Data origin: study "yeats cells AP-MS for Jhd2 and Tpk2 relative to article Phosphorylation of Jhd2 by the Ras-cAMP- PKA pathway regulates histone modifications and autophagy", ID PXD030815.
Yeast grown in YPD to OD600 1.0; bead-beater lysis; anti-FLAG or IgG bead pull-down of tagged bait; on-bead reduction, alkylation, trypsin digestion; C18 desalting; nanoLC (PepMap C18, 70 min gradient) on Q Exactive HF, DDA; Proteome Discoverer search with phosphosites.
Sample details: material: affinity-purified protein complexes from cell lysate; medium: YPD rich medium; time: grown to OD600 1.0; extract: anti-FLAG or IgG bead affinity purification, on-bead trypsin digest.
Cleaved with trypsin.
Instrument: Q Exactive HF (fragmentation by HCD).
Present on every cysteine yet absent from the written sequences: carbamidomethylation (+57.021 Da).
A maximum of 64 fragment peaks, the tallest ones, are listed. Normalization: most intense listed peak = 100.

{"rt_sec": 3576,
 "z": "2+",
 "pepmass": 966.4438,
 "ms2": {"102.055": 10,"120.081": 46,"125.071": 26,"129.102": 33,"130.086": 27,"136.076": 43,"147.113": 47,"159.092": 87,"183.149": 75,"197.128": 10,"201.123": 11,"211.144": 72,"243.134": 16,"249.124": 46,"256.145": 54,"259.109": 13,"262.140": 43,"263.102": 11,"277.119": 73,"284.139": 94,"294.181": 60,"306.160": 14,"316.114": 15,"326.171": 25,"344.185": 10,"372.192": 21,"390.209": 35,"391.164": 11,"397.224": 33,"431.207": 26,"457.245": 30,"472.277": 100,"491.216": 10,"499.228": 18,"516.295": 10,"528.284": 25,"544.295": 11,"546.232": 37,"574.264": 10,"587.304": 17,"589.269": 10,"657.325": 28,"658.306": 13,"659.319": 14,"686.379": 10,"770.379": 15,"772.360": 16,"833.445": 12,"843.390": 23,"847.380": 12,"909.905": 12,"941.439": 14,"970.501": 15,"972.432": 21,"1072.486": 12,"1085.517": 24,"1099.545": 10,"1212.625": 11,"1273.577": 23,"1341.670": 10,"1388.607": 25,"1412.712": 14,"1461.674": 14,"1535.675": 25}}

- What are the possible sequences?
  LPWFDGMLEADEAYFK
How sure: confident, 99%

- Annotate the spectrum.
  147.113 [y1], 294.181 [y2], 457.245 [y3], 528.284 [y4], 657.325 [y5], 772.360 [y6], 843.390 [y7], 972.432 [y8], 1085.517 [y9], 1273.577 [y11], 1388.607 [y12], 1535.675 [y13], 909.905 [y15++], 211.144 [b2], 397.224 [b3], 544.295 [b4], 659.319 [b5], 847.380 [b7], 129.102 [y1-H2O], 130.086 [y1-NH3], 183.149 [a2], 516.295 [a4], 243.134 [internal LE], 256.145 [internal PW-CO], 263.102 [internal FD], 284.139 [internal PW], 316.114 [internal EAD], 431.207 [internal PWF], 546.232 [internal PWFD], 102.055 [imm(E)], 120.081 [imm(F)], 136.076 [imm(Y)], 159.092 [imm(W)]

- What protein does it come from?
  Fructose-bisphosphate aldolase (FBA1, P14540), residues 117 to 132.

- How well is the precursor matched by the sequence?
  Theory gives m/z 966.4478; the error is then -4.2 ppm.

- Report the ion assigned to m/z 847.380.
  m/z 847.380 is labelled b7, which refers to the first 7 residues (LPWFDGM), charge 1+.

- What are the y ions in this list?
  y1, y2, y3, y4, y5, y6, y7, y8, y9, y11, y12, y13 and y15.